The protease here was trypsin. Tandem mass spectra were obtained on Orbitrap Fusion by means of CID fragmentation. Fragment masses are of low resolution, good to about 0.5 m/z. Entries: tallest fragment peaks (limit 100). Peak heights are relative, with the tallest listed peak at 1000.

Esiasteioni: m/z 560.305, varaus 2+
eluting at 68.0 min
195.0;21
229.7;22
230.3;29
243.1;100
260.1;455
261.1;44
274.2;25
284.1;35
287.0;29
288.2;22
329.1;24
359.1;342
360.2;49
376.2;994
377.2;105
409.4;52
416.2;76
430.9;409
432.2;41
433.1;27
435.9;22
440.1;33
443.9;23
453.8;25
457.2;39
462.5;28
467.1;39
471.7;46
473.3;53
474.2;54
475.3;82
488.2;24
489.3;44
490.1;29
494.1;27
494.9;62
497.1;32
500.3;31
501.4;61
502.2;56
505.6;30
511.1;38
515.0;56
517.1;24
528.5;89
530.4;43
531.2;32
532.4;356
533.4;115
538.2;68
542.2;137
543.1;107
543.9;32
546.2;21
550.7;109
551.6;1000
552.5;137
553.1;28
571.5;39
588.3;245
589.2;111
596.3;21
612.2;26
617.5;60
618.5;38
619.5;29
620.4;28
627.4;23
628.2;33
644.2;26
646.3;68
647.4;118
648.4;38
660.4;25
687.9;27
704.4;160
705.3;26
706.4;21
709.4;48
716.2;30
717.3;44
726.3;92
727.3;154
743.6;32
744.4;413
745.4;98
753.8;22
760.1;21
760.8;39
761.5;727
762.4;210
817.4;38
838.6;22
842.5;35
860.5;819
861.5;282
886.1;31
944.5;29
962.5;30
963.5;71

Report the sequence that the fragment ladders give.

Precursor neutral mass is 1118.595 Da (m/z 560.305, charge state 2+).

y-ion series, C-terminus onward, starting at 19.018 (water plus a proton):
y1 376.2: +357.2 = K(+229.16)
y2 475.3: +99.1 = V
y3 532.4: +57.1 = G
y4 647.4: +115.0 = D
y5 704.4: +57.0 = G
y6 761.5: +57.1 = G
y7 860.5: +99.0 = V
Step from the last y ion to MH+: 259.1 = a gap that fits C(+57.02) + V, or M + Q (order open)

Reading from the N-terminal end, the b series starts at a proton (1.007):
b2 260.1: +259.1 = a gap that fits C(+57.02) + V, or M + Q (order open)
b3 359.1: +99.0 = V
b4 416.2: +57.1 = G
b5 473.3: +57.1 = G
b6 588.3: +115.0 = D
b ion 744.4: +156.1 = a gap that fits R, or G + V (order open)
From the end of the b ladder to the whole peptide (MH+, less water): 357.2 = K(+229.16)

Together the steps give (259.1 Da)VGGDGVK[TMT6plex], with each open stretch written as its mass.

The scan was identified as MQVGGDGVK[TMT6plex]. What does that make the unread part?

- MQ: calculated 259.099, observed 259.1
Its calculated mass is 1118.596 Da, and the precursor gives 1118.595.

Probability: 99%
Annotated peaks: 376.2 (y1 +K[TMT6plex]), 475.3 (y2 +V), 532.4 (y3 +G), 647.4 (y4 +D), 704.4 (y5 +G), 761.5 (y6 +G), 860.5 (y7 +V), 430.9 (y7++), 260.1 (b2 +MQ), 359.1 (b3 +V), 416.2 (b4 +G), 473.3 (b5 +G), 588.3 (b6 +D), 744.4 (b8 +GV), 842.5 (y7-H2O), 243.1 (b2-NH3), 627.4 (b7-H2O), 628.2 (b7-NH3), 726.3 (b8-H2O), 727.3 (b8-NH3), 551.6 (precursor-H2O++), 360.2 (b3 iso1), 377.2 (y1 iso1), 533.4 (y3 iso1), 589.2 (b6 iso1), 648.4 (y4 iso1), 705.3 (y5 iso1), 745.4 (b8 iso1), 762.4 (y6 iso1), 861.5 (y7 iso1)